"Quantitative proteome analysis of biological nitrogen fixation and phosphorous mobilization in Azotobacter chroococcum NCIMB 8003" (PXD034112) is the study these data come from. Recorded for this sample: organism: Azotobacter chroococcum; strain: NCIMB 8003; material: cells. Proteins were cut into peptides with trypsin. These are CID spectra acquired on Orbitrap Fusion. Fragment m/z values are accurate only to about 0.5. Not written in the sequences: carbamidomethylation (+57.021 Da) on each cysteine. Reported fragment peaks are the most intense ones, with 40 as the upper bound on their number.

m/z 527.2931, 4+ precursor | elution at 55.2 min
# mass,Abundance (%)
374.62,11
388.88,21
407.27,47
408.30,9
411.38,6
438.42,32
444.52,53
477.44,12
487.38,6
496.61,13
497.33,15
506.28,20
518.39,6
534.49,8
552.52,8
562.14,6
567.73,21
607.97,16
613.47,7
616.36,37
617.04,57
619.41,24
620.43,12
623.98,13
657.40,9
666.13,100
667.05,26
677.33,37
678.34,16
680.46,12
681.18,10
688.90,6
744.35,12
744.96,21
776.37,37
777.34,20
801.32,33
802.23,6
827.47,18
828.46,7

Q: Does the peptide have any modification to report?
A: No, there is none to report.

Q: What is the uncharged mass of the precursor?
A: With 1.00728 as the proton mass, (m/z − 1.00728) × 4 = 2105.143 Da.

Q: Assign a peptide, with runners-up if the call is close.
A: RFEEDVVQKDIQLVPYK [high]

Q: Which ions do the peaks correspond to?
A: 388.88 -> b6 2+; 407.27 -> y3; 408.30 -> y3 iso1; 411.38 -> y10 3+; 438.42 -> b7 2+; 444.52 -> y11 3+; 506.28 -> y4; 552.52 -> y9 2+; 562.14 -> b4; 616.36 -> y10 2+; 619.41 -> y5; 620.43 -> y5 iso1; 623.98 -> b10 2+; 666.13 -> y11 2+; 677.33 -> b5; 678.34 -> b5 iso1; 680.46 -> b11 2+; 744.35 -> b12 2+; 776.37 -> b6; 777.34 -> b6 iso1; 801.32 -> b13 2+

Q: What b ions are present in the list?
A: b4, b5, b6, b7, b10, b11, b12 and b13.

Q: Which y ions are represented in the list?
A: y3, y4, y5, y9, y10 and y11.

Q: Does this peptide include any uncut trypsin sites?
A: The count is 2, after R1 and K9.

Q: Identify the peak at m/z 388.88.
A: Assignment for m/z 388.88: b6 2+, i.e. the first 6 residues (RFEEDV), charge 2+.